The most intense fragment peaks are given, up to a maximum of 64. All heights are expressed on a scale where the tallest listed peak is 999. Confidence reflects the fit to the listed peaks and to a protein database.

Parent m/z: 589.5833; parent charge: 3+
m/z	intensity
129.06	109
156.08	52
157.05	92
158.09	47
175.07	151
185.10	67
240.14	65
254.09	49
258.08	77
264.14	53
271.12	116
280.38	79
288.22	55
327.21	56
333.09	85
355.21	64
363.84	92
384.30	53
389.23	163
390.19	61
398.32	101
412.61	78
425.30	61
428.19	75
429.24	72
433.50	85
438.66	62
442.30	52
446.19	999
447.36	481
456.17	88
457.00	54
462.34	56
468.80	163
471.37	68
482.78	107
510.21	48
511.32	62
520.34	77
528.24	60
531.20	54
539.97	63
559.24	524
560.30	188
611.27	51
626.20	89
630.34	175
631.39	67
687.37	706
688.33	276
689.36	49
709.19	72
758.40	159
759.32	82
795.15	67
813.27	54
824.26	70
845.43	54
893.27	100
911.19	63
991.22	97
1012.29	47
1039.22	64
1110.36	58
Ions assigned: 175.07 (y(1)+) | 288.22 (y(2)+) | 389.23 (y(3)+) | 446.19 (y(4)+) | 559.24 (y(5)+) | 630.34 (y(6)+) | 687.37 (y(7)+) | 758.40 (y(8)+) | 845.43 (y(9)+) | 258.08 (b(2)+) | 626.20 (b(5)+) | 157.05 (y(1)-H2O+) | 271.12 (y(2)-NH3+) | 428.19 (y(4)-H2O+) | 240.14 (b(2)-H2O+) | 327.21 (b(3)-H3PO4+) | 528.24 (b(5)-H3PO4+) | 709.19 (b(6)-H3PO4+) | 355.21 (b(6)-H3PO4++) | 824.26 (b(7)-H3PO4+) | 412.61 (b(7)-H3PO4++) | 911.19 (b(8)-H3PO4+) | 991.22 (b(8)-H2O+) | 456.17 (b(8)-H3PO4++) | 520.34 (b(10)-H3PO4++) | 1110.36 (b(11)-H3PO4+) | 390.19 (y(3)+ 13C) | 560.30 (y(5)+ 13C) | 631.39 (y(6)+ 13C) | 688.33 (y(7)+ 13C) | 759.32 (y(8)+ 13C)
Proposed sequence: KES(+79.97)SNT(+79.97)DSAGALGTLR, toss-up, 60%; or KESS(+79.97)NT(+79.97)DSAGALGTLR, long shot, 20%; or KES(+79.97)S(+79.97)NTDSAGALGTLR, long shot, 20%
Localization is not certain.
Protein: Nitric oxide synthase 3 (Nos3, P70313) | Taxon: Mus musculus

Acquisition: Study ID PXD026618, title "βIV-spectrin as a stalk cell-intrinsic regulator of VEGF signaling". Organism of origin: Mus musculus. Recorded for this sample: material: endothelial cells; extract: phosphopeptide enrichment, TiO2. Measurements were performed with Orbitrap Fusion Lumos as the instrument. Low-resolution MS/MS; allow 0.5 m/z on fragment masses.